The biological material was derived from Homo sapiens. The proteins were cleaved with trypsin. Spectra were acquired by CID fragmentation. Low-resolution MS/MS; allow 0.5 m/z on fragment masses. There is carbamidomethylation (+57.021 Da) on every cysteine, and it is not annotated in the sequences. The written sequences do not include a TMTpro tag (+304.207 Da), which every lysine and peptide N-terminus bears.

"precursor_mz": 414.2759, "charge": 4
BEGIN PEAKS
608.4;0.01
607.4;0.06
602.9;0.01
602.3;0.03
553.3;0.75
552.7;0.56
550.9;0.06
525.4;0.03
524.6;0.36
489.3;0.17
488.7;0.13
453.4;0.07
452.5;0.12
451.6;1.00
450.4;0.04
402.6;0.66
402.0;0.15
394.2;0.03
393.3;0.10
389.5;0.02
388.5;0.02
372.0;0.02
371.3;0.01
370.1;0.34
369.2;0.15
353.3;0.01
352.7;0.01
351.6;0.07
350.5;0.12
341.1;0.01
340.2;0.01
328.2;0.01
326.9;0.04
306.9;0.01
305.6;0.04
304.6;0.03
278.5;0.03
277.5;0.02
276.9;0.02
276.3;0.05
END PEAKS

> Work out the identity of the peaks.
451.6 -> y1, 452.5 -> y1 13C, 524.6 -> b5²⁺, 553.3 -> b6²⁺

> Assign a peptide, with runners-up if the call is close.
KPAAAGVK
Estimated probability: 95%

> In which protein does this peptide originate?
Histone H1.5 (H1-5, P16401), residues 161 to 168.

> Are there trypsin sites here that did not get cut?
Zero.

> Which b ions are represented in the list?
b5 and b6.